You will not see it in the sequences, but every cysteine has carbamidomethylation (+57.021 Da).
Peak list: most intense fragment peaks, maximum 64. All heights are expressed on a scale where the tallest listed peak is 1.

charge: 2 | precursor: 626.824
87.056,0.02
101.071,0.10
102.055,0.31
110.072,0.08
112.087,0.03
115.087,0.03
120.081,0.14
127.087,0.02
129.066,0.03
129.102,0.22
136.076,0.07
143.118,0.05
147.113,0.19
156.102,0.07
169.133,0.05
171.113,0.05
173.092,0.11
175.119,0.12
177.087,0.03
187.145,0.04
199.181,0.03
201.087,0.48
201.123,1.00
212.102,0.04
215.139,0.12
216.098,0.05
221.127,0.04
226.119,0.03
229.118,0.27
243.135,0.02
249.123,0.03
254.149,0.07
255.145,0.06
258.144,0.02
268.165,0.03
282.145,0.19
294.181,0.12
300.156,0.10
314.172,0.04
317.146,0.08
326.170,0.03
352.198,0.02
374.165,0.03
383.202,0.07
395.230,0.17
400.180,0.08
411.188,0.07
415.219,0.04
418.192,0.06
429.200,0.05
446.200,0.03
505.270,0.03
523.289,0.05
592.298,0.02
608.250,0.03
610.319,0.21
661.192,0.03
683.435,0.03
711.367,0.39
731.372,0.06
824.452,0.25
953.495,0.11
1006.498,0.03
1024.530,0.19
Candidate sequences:
  EVAEITSQTFK (confident)
Molecular formula: C55H89N13O20 | Calculated mass: 1251.6347 Da | Species: Canis lupus | Measured neutral mass: 1251.633 Da | Order taken from the database: E1-V2
Ion assignments: 201.12 a2, 201.09 internal AE, 711.37 y6, 102.06 a1, 229.12 b2, 824.45 y7, 129.10 y1-18, 610.32 y5, 147.11 y1, 1024.53 y9, 282.15 b3-18, 395.23 y3, 120.08 F immonium, 294.18 y2, 215.14 internal IT, 953.50 y8, 173.09 internal AE-28, 101.07 Q immonium, 300.16 b3, 317.15 internal TSQ, 411.19 b4-18, 418.19 internal TSQT, 523.29 y4, 216.10 internal SQ, 143.12 internal VA-28, 171.11 internal VA, 429.20 b4, 187.15 internal IT-28, 314.17 internal AEI, 415.22 internal AEIT, 221.13 internal TF-28, 249.12 internal TF, 243.14 internal EI

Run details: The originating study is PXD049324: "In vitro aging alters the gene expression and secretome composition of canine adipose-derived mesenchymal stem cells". Species of origin: Canis lupus familiaris. Enzymatic digestion was performed using trypsin. Spectra from Q Exactive Plus.